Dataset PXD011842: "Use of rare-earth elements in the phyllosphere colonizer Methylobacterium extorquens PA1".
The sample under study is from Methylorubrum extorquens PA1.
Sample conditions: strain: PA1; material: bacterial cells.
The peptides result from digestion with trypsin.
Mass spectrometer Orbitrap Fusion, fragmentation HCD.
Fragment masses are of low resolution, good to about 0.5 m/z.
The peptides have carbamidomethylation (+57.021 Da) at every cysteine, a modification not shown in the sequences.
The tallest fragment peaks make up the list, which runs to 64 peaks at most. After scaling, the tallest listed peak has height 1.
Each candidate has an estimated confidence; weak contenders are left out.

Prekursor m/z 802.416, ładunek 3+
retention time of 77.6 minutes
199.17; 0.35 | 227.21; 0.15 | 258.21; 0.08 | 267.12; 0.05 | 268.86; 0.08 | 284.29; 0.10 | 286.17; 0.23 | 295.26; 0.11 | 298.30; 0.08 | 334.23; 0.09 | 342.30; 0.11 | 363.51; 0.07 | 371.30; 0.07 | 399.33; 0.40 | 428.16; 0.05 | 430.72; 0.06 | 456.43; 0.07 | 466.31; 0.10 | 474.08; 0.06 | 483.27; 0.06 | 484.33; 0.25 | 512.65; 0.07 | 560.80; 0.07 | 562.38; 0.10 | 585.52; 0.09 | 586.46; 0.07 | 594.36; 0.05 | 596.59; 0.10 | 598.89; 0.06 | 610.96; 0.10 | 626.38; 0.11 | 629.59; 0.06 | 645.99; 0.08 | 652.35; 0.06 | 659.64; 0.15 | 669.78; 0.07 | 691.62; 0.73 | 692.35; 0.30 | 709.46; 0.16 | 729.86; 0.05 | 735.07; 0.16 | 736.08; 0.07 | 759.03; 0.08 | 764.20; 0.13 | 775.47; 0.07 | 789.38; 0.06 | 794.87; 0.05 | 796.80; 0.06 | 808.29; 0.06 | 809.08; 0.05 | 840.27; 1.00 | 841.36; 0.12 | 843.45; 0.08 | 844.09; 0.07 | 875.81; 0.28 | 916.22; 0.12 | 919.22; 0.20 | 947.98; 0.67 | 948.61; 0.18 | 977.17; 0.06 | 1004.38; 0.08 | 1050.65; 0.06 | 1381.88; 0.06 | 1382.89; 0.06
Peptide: ILDGIGSAPLSPPHPDFIQAM[Oxidation]GR
Chance of being right: 95%
Next best: none
Elemental formula: C107H169N29O32S
Calculated monoisotopic mass: 2404.2209 Da
Explained intensity: 48%
Bonds covered: 10 of 22
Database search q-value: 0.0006
Neutral mass: 2404.226 Da
Order taken from the database: I5-G6, P9-L10, P15-R23
Fragment matches: 199.17 -> a(2), 227.21 -> b(2), 342.30 -> b(3), 371.30 -> a(4), 399.33 -> b(4), 484.33 -> a(5) or y(13)-H2O+++, 594.36 -> y(10)++, 691.62 -> y(12)++ or y(6), 709.46 -> b(8)-H2O, 735.07 -> y(13)++, 775.47 -> b(16)-H2O++, 840.27 -> y(15)++, 875.81 -> y(16)++, 919.22 -> y(17)++, 1004.38 -> y(19)++, 1050.65 -> y(9), 1381.88 -> y(12), 1382.89 -> y(12) 13C